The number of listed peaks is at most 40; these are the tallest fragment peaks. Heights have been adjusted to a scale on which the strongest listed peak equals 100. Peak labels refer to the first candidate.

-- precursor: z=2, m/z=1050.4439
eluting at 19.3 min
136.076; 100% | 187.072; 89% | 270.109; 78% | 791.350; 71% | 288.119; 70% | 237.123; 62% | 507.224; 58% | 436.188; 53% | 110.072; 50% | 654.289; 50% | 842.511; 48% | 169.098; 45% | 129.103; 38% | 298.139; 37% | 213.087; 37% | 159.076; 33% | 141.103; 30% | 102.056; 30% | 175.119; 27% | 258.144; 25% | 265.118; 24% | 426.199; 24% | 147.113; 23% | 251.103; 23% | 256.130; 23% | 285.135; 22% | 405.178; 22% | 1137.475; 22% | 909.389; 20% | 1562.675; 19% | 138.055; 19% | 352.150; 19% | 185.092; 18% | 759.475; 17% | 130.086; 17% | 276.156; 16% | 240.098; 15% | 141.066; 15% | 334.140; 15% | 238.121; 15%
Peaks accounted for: 147.11: y(1), 276.16: y(2), 436.19: y(3), 507.22: y(4), 654.29: y(5), 791.35: y(6), 1137.48: y(9), 1562.68: y(13), 187.07: b(2), 288.12: b(3), 129.10: y(1)-H2O, 130.09: y(1)-NH3, 258.14: y(2)-H2O, 270.11: b(3)-H2O, 159.08: a(2), 141.10: internal PA-CO, 169.10: internal PA, 185.09: internal SP, 237.12: internal TY-CO, 238.12: internal SPA-H2O, 251.10: internal YS, 256.13: internal SPA, 265.12: internal TY, 285.14: internal HF, 298.14: internal PAE, 334.14: internal TYS-H2O, 352.15: internal TYS, 426.20: internal PAEQ, 102.06: E immonium, 110.07: H immonium, 136.08: Y immonium
Interpretation: GETYSPAEQSC[Carbamidomethyl]VHFAC[Carbamidomethyl]EK
Confidence: firm
PTMs: carbamidomethylation on C11 and carbamidomethylation on C16 | Molecular formula: C88H130N24O32S2 | Share of listed intensity explained: 84% | Backbone bonds with an ion: 10 of 17 | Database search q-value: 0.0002 | Protein: Pappalysin-1 (PAPPA, Q13219) | Precursor neutral mass: 2098.873 Da

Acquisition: Source organism: Homo sapiens. Protease for the digest: trypsin. MS2 spectra: HCD, acquired on Q Exactive.